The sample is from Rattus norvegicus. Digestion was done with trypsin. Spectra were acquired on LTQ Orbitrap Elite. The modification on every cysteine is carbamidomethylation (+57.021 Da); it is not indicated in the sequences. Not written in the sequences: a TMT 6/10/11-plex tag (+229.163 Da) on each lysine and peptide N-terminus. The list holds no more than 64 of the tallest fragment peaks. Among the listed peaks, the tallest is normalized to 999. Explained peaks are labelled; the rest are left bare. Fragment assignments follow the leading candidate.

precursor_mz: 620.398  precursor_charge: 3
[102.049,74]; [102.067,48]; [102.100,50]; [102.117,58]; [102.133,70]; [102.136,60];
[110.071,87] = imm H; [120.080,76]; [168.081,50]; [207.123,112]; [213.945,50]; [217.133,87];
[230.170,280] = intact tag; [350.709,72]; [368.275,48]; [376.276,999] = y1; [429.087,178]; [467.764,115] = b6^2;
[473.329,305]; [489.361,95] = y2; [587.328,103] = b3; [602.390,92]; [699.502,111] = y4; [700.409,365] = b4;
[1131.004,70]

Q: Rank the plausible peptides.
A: DELLPHILPLLK (0.99)

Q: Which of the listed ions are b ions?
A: b3, b4 and b6.

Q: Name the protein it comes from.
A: Transportin-1 (Tnpo1, F1LQP9), residues 378 to 389.